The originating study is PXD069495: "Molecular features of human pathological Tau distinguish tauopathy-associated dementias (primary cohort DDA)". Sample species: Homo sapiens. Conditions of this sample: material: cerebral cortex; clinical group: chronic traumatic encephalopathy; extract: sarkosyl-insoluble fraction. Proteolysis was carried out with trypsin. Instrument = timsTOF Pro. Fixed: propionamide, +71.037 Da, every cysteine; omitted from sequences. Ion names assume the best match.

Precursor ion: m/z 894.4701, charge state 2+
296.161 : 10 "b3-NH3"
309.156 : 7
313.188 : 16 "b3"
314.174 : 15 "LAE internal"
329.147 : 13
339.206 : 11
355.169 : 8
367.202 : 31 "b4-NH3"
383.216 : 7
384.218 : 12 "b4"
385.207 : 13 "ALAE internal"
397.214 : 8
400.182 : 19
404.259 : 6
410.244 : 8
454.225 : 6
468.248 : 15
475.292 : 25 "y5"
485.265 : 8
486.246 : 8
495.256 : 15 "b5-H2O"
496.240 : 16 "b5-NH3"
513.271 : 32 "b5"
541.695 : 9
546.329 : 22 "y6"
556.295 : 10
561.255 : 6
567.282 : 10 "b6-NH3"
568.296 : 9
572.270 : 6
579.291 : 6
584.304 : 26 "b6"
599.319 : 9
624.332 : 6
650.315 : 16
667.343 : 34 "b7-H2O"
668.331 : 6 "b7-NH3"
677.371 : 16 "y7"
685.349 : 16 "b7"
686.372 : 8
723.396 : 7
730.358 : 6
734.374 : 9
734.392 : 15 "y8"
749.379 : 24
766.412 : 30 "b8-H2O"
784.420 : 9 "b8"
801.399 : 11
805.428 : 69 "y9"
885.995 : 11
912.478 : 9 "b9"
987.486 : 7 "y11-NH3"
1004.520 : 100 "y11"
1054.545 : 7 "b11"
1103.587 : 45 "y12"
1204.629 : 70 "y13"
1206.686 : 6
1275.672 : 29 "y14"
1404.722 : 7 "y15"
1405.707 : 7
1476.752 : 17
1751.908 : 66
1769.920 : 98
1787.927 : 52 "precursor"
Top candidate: QALAEATVQAAGMAATGVK, probability 99%
Mods: none
Elemental formula: C75H130N22O26S
Precursor error: +0.5 ppm
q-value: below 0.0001
From protein: Intermembrane lipid transfer protein VPS13A (VPS13A, Q96RL7)
Position in protein: 1180-1198
Measured neutral mass: 1786.926 Da